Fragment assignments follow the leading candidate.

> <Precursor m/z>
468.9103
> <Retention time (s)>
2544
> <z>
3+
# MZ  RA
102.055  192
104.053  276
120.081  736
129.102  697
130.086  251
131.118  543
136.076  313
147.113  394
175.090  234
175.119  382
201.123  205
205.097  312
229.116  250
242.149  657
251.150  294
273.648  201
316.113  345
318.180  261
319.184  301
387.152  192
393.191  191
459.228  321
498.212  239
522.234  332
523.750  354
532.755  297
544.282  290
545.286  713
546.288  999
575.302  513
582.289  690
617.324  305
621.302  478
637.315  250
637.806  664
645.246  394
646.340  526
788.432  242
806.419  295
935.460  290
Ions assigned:
m/z 175.12: y1 +R
m/z 393.19: y3 +SM
m/z 522.23: y4 +E
m/z 621.30: y5 +V
m/z 806.42: y7 +GK
m/z 935.46: y8 +E
m/z 532.76: y9++ +E
m/z 582.29: y10++ +V
m/z 242.15: b2 +LQ
m/z 459.23: y8-H2O++
m/z 523.75: y9-H2O++
m/z 637.32: y11-H2O++
m/z 637.81: y11-NH3++
m/z 316.11: int(EEG)
m/z 102.06: immonium E
m/z 104.05: immonium M
Peptide matches:
  LQVEEGKVESMR (prob. 0.99)
Elemental formula: C58H101N17O21S
Precursor mass error: +0.9 ppm
Share of listed intensity explained: 39%
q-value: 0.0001
Species: Marchantia polymorpha
Precursor neutral mass: 1403.709 Da
Residues whose order the peaks leave open: L1-Q2, G6-K7, S10-M11
Probable second peptide in the scan: LHC(cam)SM(ox)LAEDAIK (3+), giving y1 147.11, b2 251.15, b4 498.21, y5 575.30, b5 645.25, y6 646.34

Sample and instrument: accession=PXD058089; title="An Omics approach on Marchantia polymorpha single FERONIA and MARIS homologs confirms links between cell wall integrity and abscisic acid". The sample was prepared from Marchantia polymorpha. Sample details: run type: fraction series; material: thallus with rhizoids; pooled conditions: Tak-1, Tak-2, Mpfer-1, Mpmri-1; extract: strong cation exchange fractionation; fraction: SCX fraction 8. Proteins were subjected to digestion with trypsin. Spectra were acquired by HCD fragmentation; the instrument was Q Exactive Plus.